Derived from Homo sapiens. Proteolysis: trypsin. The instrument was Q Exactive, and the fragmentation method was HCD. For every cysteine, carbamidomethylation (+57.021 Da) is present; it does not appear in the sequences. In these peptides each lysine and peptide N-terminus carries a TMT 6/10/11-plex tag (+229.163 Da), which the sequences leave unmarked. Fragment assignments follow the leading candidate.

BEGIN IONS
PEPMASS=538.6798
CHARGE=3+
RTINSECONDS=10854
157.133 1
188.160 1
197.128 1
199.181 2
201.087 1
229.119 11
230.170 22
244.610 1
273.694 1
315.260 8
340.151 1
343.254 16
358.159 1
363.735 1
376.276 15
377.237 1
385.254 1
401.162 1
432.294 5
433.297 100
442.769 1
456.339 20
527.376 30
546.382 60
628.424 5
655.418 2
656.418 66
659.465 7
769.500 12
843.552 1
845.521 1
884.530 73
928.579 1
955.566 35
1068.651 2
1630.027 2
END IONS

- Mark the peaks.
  {"y2": 433.297, "b6": 884.530, "b4": 656.418, "y3": 546.382, "b7": 955.566, "b3": 527.376, "cleaved tag": 230.170, "b2": 456.339, "b1": 343.254, "y1": 376.276, "b5": 769.500, "internal-LD": 229.119, "a1": 315.260, "y4": 659.465, "a4": 628.424, "b8": 1068.651, "y3++": 273.694, "internal-ELD-H2O": 340.151, "internal-AE": 201.087, "internal-ELD": 358.159}

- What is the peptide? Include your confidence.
  LLAELDAIIGK (99%)

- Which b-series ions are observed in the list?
  b1, b2, b3, b4, b5, b6, b7 and b8.

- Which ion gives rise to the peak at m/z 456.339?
  The annotation at m/z 456.339 is b2, which stands for the first 2 residues (LL), charge 1+.

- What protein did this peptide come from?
  MORC family CW-type zinc finger protein 3 (MORC3, Q14149), residues 181 to 191.

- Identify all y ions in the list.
  y1, y2, y3 and y4.